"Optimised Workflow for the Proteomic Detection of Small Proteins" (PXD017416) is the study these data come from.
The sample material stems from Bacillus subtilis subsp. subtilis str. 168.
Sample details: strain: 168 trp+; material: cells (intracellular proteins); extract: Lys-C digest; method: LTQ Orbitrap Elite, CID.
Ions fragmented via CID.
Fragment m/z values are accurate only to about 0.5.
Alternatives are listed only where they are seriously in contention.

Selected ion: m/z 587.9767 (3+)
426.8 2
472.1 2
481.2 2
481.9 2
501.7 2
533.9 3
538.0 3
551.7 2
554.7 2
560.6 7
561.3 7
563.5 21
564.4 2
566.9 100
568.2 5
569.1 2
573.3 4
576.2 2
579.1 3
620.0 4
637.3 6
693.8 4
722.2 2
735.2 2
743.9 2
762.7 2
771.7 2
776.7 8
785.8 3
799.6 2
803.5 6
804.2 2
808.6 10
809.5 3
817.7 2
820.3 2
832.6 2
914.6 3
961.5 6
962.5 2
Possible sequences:
1. RPVITERSADLM[+15.9949]TEK - 99%
Mods: oxidation on M12; Chemical formula: C73H128N22O26S; Calculated mass: 1760.9091 Da; Error: -0.5 ppm; Matched intensity: 20%; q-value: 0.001; Protein match: Large ribosomal subunit protein uL23 (rplW, P42924); Protein positions: 10-24; Protein's organism: Bacillus subtilis; Neutral mass: 1760.908 Da
Peak labels: {"y5": 637.3, "y14++": 803.5, "b10++": 563.5, "b11++": 620.0, "b13++": 743.9, "b14++": 808.6}